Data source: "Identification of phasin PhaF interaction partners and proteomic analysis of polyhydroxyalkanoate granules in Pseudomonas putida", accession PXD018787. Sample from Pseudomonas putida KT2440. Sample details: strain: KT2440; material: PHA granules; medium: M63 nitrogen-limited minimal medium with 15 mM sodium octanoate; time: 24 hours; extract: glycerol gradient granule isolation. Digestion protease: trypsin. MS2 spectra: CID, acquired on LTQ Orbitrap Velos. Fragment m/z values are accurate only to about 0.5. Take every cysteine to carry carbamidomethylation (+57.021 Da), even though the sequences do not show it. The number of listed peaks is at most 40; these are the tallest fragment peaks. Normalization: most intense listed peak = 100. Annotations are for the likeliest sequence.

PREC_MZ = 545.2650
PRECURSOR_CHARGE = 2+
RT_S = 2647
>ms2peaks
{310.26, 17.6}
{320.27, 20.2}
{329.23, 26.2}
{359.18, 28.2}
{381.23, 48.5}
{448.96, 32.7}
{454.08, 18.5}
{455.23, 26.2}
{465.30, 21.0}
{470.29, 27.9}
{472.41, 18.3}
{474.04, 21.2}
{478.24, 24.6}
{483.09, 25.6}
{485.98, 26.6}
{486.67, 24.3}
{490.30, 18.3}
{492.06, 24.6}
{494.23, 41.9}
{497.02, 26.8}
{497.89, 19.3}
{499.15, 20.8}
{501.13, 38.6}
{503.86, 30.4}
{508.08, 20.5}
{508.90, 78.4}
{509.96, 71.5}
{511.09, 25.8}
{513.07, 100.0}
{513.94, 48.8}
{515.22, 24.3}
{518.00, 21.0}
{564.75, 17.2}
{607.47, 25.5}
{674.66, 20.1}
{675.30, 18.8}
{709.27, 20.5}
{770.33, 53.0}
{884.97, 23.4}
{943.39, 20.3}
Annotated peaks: [(770.33, "y6"), (381.23, "y3"), (494.23, "y4"), (483.09, "b4"), (607.47, "y5"), (709.27, "b6"), (943.39, "b8"), (320.27, "b3"), (310.26, "y2")]
Assignment: M[+15.9949]GDYIIAYK (0.99)
Modifications: oxidation on M1 | Molecular formula: C50H76N10O15S | Calculated mass: 1088.5212 Da | Cleavages seen: 6 of 8 | Precursor neutral mass: 1088.515 Da